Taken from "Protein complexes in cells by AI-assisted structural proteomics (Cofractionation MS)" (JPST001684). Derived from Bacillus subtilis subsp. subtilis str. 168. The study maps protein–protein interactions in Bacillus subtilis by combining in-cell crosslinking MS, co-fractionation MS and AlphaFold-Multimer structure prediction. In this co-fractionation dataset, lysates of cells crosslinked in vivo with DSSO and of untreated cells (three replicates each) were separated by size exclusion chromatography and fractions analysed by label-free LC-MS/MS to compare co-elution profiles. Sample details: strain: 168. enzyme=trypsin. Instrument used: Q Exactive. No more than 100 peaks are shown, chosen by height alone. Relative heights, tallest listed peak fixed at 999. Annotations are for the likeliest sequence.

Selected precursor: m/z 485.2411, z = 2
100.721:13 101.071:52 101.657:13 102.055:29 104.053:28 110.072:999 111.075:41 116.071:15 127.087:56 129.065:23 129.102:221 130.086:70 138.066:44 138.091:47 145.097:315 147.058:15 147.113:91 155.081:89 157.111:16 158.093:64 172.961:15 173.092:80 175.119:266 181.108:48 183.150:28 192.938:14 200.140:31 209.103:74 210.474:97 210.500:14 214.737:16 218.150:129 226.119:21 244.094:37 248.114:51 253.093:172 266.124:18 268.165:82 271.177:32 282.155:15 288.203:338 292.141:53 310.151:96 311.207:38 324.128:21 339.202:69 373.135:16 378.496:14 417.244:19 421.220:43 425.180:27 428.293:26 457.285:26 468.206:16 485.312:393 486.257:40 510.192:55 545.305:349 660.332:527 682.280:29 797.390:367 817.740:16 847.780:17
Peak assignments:
ion	m/z
y1 +R	175.119
y2 +L	288.203
y3 +E	417.244
y4 +Q	545.305
y5 +D	660.332
y6 +H	797.390
b2 +TA	173.092
b3 +H	310.151
b4 +D	425.180
b6 +QE	682.280
y1-17	158.093
y2-17	271.177
b2-18	155.081
b3-18	292.141
a2	145.097
a3	282.155
int AH-28	181.108
int AH	209.103
int DQ	244.094
int HD	253.093
int AHD	324.128
int DQE	373.135
int HDQE	510.192
imm. Q	101.071
imm. E	102.055
imm. H	110.072
imm. H 13C	111.075
Rank 1: TAHDQELR
Confidence: confident, 99%
PTMs: none | Calculated monoisotopic mass: 968.4676 Da | Matched intensity: 69% | Backbone bonds with an ion: 6 of 7 | Taxon: Bacillus subtilis | Order not fixed by the main ion series: T1-A2